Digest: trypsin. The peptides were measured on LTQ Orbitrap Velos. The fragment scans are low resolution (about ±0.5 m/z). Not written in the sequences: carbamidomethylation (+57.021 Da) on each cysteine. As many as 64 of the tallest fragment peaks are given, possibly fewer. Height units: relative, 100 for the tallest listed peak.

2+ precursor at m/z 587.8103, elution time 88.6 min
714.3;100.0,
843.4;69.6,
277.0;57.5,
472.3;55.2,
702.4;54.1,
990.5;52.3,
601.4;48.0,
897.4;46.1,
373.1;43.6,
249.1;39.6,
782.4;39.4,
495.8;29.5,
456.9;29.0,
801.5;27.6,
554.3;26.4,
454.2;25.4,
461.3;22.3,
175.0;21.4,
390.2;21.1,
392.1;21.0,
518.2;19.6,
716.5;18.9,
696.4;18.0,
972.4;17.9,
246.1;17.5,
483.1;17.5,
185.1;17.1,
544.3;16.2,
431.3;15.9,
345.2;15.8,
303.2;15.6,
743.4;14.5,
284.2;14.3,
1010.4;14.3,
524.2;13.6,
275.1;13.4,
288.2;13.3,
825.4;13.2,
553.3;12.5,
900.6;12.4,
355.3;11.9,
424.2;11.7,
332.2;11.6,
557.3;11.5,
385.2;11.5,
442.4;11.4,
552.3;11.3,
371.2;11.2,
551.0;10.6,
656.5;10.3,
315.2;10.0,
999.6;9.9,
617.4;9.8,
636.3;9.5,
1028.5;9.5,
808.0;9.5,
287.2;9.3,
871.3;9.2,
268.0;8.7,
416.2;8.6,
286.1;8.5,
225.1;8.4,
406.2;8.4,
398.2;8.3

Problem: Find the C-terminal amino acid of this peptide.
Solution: Lysine, written K.

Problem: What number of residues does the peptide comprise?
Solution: It contains 10 residues.

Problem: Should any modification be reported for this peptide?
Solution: None to report.

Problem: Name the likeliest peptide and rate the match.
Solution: ALFELETSHK, very strong

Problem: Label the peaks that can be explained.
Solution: 185.1 b2, 284.2 y2, 332.2 b3, 371.2 y3, 454.2 y4-H2O, 461.3 b4, 472.3 y4, 495.8 y8++, 552.3 y9++, 601.4 y5, 696.4 y6-H2O, 714.3 y6, 825.4 y7-H2O, 843.4 y7, 972.4 y8-H2O, 990.5 y8, 1028.5 b9

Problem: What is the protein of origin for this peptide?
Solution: 40S ribosomal protein S7 (CGC20_4385, A0A3S7WNJ7), residues 26 to 35 (other genes whose proteins hold it: 1).

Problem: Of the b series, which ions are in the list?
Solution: b2, b3, b4 and b9.